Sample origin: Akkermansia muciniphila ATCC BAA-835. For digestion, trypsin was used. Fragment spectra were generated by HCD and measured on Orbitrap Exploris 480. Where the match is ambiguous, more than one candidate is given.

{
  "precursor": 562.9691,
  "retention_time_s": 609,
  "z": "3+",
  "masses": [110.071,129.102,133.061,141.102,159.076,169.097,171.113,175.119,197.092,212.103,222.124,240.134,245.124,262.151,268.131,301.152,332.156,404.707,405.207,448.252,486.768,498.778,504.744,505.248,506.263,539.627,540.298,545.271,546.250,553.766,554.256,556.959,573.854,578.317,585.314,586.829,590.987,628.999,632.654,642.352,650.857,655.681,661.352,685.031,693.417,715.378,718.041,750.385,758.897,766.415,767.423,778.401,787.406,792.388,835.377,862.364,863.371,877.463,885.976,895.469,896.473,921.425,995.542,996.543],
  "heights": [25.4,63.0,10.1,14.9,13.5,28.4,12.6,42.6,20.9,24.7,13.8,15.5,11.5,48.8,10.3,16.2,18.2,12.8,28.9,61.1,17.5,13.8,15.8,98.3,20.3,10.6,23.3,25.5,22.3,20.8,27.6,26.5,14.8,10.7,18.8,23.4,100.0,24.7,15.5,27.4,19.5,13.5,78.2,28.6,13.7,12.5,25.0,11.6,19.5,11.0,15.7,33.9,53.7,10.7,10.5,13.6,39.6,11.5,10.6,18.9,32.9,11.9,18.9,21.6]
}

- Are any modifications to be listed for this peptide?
  None.

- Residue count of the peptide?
  Peptide length = 15 residues.

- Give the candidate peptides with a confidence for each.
  LGSEQSIPTRTDRAR
Match probability: 99%

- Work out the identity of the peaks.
  b2 at 171.11 | y1 at 175.12 | b3-H2O at 240.13 | y8^2+ at 486.77 | y13^3+ at 506.26 | prec-H2O^3+ at 556.96 | y10-NH3^2+ at 578.32 | y10^2+ at 586.83 | y11^2+ at 650.86 | y12^2+ at 715.38 | y13-NH3^2+ at 750.39 | y13^2+ at 758.90 | y14-H2O^2+ at 778.40 | y14^2+ at 787.41